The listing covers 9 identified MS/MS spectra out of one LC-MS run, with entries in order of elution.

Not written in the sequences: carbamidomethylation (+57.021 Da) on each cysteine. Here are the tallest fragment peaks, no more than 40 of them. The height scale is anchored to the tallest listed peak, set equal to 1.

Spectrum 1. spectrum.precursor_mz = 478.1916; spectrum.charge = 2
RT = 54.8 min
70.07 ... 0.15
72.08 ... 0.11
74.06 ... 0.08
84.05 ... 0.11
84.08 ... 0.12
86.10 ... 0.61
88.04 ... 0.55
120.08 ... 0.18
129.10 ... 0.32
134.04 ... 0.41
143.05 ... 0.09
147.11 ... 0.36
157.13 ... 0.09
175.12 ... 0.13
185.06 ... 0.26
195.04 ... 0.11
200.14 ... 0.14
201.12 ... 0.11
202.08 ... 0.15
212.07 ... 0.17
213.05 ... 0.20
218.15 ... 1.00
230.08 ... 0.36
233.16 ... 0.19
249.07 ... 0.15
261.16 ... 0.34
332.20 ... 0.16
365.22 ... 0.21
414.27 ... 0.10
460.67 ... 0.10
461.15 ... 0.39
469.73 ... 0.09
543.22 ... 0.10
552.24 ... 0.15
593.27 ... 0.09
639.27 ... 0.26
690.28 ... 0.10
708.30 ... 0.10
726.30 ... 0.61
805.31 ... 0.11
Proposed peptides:
1. DNSSRFDD: 0.99
PTMs: none | Precursor neutral mass: 954.369 Da
Ions assigned: 134.04 is y1; 249.07 is y2; 552.24 is y4; 639.27 is y5; 726.30 is y6; 230.08 is b2; 708.30 is y6-H2O; 212.07 is b2-H2O; 213.05 is b2-NH3; 543.22 is b5-NH3; 690.28 is b6-NH3; 805.31 is b7-NH3; 88.04 is a1; 202.08 is a2; 120.08 is imm(F)

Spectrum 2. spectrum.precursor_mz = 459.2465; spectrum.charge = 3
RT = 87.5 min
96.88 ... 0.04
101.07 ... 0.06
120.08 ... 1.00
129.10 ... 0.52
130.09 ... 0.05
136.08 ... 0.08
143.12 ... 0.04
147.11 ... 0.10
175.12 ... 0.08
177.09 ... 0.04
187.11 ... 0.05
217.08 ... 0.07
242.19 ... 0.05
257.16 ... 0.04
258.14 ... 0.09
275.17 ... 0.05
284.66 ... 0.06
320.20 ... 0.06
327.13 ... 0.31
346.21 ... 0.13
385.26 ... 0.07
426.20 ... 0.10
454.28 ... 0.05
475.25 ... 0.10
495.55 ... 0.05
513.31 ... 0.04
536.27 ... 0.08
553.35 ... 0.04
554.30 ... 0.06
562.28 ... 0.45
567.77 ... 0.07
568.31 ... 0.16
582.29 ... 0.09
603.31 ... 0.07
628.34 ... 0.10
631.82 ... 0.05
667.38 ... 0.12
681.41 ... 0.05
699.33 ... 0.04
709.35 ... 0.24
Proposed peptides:
1. IKPGGDVFSEAQK: 0.99
PTMs: none | Precursor neutral mass: 1374.718 Da
Ions assigned: 147.11 is y1; 275.17 is y2; 346.21 is y3; 475.25 is y4; 562.28 is y5; 709.35 is y6; 567.77 is y11++; 631.82 is y12++; 242.19 is b2; 568.31 is b6; 284.66 is b6++; 667.38 is b7; 129.10 is y1-H2O; 130.09 is y1-NH3; 257.16 is y2-H2O; 258.14 is y2-NH3; 217.08 is int. SE; 327.13 is int. PGGD; 426.20 is int. PGGDV; 101.07 is imm(Q); 120.08 is imm(F)

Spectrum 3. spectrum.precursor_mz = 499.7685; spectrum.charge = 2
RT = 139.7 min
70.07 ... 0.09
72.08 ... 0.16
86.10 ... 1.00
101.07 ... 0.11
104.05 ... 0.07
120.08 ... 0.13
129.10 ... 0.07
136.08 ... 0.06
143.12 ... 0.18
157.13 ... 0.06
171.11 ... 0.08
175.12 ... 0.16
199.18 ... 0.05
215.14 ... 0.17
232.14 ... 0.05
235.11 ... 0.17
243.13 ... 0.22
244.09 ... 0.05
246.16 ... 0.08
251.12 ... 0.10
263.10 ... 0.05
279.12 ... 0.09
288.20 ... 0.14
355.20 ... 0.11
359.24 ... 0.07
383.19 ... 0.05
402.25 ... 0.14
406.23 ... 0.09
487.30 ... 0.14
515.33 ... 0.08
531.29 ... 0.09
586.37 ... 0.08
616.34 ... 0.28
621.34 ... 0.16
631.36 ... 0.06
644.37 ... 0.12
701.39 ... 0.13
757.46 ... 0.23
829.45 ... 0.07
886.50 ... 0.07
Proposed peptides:
1. [Gln->pyro-Glu]-QSAIEQLAR: 0.99
PTMs: cyclisation to pyroglutamate on the N-terminus | Precursor neutral mass: 997.522 Da
Ions assigned: 175.12 is y1; 246.16 is y2; 359.24 is y3; 487.30 is y4; 616.34 is y5; 383.19 is b4; 355.20 is a4; 86.10 is imm(L/I); 101.07 is imm(Q)
Further peaks fit a co-eluting peptide: GLQDALGLGR [z=2] - 171.11 is b2; 232.14 is y2; 402.25 is y4; 515.33 is y5; 586.37 is y6; 701.39 is y7; 829.45 is y8

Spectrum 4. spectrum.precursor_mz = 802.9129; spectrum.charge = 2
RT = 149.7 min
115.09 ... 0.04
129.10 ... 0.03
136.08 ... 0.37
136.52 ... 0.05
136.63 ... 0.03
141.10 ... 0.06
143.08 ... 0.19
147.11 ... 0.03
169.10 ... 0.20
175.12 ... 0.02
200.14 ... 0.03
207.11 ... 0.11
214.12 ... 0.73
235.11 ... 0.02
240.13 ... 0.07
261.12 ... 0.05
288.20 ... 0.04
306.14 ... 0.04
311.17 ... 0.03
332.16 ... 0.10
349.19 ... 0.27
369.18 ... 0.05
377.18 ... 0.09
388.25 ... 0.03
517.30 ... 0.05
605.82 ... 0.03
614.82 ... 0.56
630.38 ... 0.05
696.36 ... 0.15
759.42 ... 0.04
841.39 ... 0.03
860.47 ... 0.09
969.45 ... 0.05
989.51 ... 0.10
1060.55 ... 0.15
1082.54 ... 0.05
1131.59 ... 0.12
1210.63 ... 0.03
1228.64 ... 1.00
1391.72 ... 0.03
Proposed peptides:
1. AAAYPAAETELEQLK: 0.99
PTMs: none | Precursor neutral mass: 1603.811 Da
Ions assigned: 147.11 is y1; 388.25 is y3; 517.30 is y4; 630.38 is y5; 759.42 is y6; 860.47 is y7; 989.51 is y8; 1060.55 is y9; 1131.59 is y10; 1228.64 is y11; 614.82 is y11++; 1391.72 is y12; 696.36 is y12++; 143.08 is b2; 214.12 is b3; 377.18 is b4; 129.10 is y1-H2O; 1210.63 is y11-H2O; 605.82 is y11-H2O++; 115.09 is a2; 349.19 is a4; 141.10 is int. PA-CO; 169.10 is int. PA; 207.11 is int. AY-CO; 235.11 is int. AY; 240.13 is int. PAA; 261.12 is int. YP; 306.14 is int. AAY; 332.16 is int. AYP; 369.18 is int. PAAE; 136.08 is imm(Y)

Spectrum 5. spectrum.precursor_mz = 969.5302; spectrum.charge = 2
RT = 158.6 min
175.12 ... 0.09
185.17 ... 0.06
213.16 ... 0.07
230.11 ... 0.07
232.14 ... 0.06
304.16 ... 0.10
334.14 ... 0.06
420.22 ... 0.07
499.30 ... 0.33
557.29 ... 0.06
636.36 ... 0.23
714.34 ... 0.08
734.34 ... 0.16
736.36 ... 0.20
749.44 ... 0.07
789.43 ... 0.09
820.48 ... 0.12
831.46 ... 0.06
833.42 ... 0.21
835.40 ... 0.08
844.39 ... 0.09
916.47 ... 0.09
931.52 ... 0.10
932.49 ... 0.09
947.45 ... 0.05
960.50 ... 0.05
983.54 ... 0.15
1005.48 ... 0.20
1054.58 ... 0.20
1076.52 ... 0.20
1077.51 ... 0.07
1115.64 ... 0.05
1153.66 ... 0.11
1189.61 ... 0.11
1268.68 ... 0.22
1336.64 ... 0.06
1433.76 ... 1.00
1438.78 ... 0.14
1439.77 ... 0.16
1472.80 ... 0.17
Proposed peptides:
1. VLESAGIDVAYAIHPVAGR: 0.99
PTMs: none | Precursor neutral mass: 1937.046 Da
Ions assigned: 175.12 is y1; 232.14 is y2; 499.30 is y5; 636.36 is y6; 749.44 is y7; 820.48 is y8; 983.54 is y9; 1054.58 is y10; 1153.66 is y11; 1268.68 is y12; 1438.78 is y14; 213.16 is b2; 557.29 is b6; 1189.61 is b12; 1439.77 is b14; 185.17 is a2

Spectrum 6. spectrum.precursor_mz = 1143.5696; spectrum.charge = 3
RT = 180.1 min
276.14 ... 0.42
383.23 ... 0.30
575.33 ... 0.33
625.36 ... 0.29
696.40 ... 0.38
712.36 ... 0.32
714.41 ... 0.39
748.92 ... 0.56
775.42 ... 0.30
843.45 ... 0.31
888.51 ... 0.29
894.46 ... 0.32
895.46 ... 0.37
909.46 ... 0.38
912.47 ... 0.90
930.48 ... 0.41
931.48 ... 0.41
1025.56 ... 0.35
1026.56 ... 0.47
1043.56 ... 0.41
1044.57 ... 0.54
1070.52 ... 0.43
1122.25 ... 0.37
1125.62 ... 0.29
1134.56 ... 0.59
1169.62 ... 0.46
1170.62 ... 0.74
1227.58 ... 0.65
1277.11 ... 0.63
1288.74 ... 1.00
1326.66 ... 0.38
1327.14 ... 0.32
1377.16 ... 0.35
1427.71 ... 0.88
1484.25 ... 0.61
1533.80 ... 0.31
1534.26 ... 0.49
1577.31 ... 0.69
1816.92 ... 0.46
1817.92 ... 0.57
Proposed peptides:
1. M[Oxidation]KSVITTVVGAADSASRFPSASDMESVQGSIQR: 0.90
PTMs: oxidation on M1 | Precursor neutral mass: 3427.687 Da
Ions assigned: 1134.56 is y10; 1070.52 is y20++; 1227.58 is y24++; 1277.11 is y25++; 1326.66 is y26++; 1377.16 is y27++; 1427.71 is y28++; 1484.25 is y29++; 1533.80 is y30++; 1577.31 is y31++; 276.14 is b2; 575.33 is b5

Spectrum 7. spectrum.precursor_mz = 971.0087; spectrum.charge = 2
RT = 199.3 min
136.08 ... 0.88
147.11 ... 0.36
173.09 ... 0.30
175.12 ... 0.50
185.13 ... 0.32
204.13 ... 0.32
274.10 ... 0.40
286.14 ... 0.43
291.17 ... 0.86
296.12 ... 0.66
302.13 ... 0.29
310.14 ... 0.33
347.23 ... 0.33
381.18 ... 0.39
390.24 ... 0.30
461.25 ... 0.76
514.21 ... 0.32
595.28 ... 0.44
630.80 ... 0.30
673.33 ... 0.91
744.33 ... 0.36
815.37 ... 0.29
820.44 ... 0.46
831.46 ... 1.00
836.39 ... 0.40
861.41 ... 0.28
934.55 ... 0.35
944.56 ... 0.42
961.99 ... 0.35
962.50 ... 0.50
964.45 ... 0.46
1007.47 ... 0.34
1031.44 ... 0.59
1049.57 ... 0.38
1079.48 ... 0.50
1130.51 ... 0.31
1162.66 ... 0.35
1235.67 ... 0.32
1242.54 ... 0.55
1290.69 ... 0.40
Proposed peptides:
1. TAEYGEKLDGLLNFVSGK: 0.90
PTMs: none | Precursor neutral mass: 1940.003 Da
Ions assigned: 147.11 is y1; 204.13 is y2; 291.17 is y3; 390.24 is y4; 1049.57 is y10; 1162.66 is y11; 820.44 is y15++; 173.09 is b2; 302.13 is b3; 1007.47 is b9; 961.99 is precursor-H2O++; 962.50 is precursor-NH3++; 286.14 is int. LDG; 136.08 is imm(Y)

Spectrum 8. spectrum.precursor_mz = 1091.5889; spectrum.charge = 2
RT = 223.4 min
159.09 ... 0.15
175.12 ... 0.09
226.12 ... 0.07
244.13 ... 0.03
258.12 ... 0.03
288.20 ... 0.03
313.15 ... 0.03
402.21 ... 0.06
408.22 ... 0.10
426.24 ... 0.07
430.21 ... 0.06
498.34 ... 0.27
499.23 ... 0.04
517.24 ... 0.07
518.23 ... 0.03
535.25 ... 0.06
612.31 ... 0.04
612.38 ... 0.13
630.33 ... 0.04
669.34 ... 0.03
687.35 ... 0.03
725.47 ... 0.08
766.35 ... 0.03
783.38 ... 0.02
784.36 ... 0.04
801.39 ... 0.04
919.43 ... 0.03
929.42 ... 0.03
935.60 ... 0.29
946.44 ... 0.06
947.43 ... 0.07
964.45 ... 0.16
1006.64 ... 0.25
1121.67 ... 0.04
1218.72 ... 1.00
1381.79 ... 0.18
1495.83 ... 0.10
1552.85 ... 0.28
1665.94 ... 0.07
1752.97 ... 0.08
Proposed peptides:
1. ATAWSLGNYPDAPILNPLIR: 0.99
PTMs: none | Precursor neutral mass: 2181.163 Da
Ions assigned: 175.12 is y1; 288.20 is y2; 498.34 is y4; 612.38 is y5; 725.47 is y6; 935.60 is y8; 1006.64 is y9; 1121.67 is y10; 1218.72 is y11; 1381.79 is y12; 1495.83 is y13; 1552.85 is y14; 1665.94 is y15; 1752.97 is y16; 244.13 is b3; 430.21 is b4; 517.24 is b5; 630.33 is b6; 687.35 is b7; 801.39 is b8; 964.45 is b9; 226.12 is b3-H2O; 499.23 is b5-H2O; 669.34 is b7-H2O; 783.38 is b8-H2O; 784.36 is b8-NH3; 946.44 is b9-H2O; 947.43 is b9-NH3; 402.21 is a4; 258.12 is int. AW; 159.09 is imm(W)

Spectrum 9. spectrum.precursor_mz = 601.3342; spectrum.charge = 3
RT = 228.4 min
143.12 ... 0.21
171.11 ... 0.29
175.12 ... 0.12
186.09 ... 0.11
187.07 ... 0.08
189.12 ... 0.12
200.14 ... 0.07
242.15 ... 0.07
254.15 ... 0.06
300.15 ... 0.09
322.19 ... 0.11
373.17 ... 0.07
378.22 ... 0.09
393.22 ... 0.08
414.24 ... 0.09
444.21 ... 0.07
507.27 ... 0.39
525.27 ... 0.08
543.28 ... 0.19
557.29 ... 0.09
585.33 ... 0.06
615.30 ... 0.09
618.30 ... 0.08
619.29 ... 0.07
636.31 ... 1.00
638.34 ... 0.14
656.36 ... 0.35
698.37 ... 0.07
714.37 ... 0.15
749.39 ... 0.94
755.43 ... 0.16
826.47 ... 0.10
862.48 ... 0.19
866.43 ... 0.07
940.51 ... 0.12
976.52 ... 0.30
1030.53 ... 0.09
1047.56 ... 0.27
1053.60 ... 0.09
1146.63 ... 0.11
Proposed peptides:
1. VAATAEIVANLLENAFR: 0.99
PTMs: none | Precursor neutral mass: 1800.981 Da
Ions assigned: 175.12 is y1; 322.19 is y2; 393.22 is y3; 507.27 is y4; 636.31 is y5; 749.39 is y6; 862.48 is y7; 976.52 is y8; 1047.56 is y9; 1146.63 is y10; 171.11 is b2; 242.15 is b3; 414.24 is b5; 543.28 is b6; 656.36 is b7; 755.43 is b8; 826.47 is b9; 940.51 is b10; 1053.60 is b11; 618.30 is y5-H2O; 619.29 is y5-NH3; 1030.53 is y9-NH3; 525.27 is b6-H2O; 143.12 is a2; 186.09 is int. AN; 373.17 is int. ATAE

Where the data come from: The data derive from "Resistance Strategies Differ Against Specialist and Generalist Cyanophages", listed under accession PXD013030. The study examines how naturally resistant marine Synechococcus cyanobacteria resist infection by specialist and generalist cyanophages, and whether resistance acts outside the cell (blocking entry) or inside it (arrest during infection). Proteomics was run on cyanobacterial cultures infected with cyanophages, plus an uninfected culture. Conditions of this sample: organism: Synechococcus; treatment: cyanophage infection. The enzyme used for digestion was trypsin. Acquisition details: instrument Q Exactive, fragmentation HCD.